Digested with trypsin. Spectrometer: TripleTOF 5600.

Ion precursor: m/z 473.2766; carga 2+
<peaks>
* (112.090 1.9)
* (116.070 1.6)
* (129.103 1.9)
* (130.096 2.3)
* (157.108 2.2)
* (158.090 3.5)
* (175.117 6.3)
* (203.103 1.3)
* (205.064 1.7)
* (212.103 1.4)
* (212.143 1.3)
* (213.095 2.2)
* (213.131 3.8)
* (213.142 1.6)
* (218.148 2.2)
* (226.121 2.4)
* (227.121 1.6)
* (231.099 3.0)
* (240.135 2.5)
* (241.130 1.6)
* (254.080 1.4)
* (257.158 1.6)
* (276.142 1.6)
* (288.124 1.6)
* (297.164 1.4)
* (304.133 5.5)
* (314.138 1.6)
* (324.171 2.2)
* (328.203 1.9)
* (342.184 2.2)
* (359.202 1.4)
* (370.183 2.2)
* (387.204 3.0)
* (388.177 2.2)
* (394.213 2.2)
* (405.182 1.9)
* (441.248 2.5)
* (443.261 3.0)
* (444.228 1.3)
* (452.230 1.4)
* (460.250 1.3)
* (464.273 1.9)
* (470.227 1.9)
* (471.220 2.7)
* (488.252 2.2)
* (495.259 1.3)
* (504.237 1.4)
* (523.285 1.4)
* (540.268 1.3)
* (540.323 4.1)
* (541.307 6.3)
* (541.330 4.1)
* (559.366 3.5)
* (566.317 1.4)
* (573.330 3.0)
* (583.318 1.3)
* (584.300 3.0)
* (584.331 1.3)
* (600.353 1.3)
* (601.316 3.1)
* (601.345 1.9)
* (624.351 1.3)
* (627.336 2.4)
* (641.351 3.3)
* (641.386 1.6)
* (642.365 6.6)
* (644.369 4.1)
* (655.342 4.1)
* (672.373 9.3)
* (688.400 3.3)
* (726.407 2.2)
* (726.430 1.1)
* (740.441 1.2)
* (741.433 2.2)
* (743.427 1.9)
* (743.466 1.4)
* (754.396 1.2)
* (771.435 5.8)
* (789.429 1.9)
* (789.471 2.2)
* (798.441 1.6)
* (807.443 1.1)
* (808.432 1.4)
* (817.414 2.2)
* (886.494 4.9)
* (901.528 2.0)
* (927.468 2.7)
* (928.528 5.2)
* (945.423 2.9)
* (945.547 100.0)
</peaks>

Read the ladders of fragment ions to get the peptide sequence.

Precursor neutral mass is 944.539 Da (m/z 473.2766, charge state 2+).

y ions, from the C-terminus, starting at water plus a proton (19.018):
y1 175.117: +156.099 = R
y(n) 559.366: +384.249 = a stretch that the mass alone does not identify
y(n) 688.400: +129.034 = E
y(n) 789.429: +101.029 = T
The last y ion falls 156.12 short of MH+, which corresponds to R

b ions, from the N-terminus, starting at a proton (1.007):
b(n) 387.204: +386.197 = a stretch that the mass alone does not identify
b(n) 488.252: +101.048 = T
b(n) 672.373: +184.121 = a gap (could be A + L/I, in either order)
b(n) 771.435: +99.062 = V
The last b ion falls 156.10 short of MH+ minus water, which corresponds to R

From these steps alone: RTET(184.121 Da)VR.

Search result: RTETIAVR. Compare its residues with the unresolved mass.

IA weighs 184.121, for the gap of 184.121.
The peptide's calculated mass is 944.540 Da.

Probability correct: 99%
Assigned peaks: 112.090 = R-NH3 immonium, 157.108 = y1-H2O, 158.090 = y1-NH3, 175.117 = y1, 241.130 = b2-NH3, 257.158 = y2-NH3, 328.203 = y3-NH3, 359.202 = a3, 370.183 = b3-NH3, 387.204 = b3, 460.250 = a4, 464.273 = parent-H2O²⁺, 470.227 = b4-H2O, 471.220 = b4-NH3, 488.252 = b4, 541.330 = y5-H2O, 559.366 = y5, 573.330 = a5, 583.318 = b5-H2O, 584.300 = b5-NH3, 601.316 = b5, 644.369 = a6, 655.342 = b6-NH3, 672.373 = b6, 688.400 = y6, 754.396 = b7-NH3, 771.435 = b7, 789.429 = y7, 945.547 = parent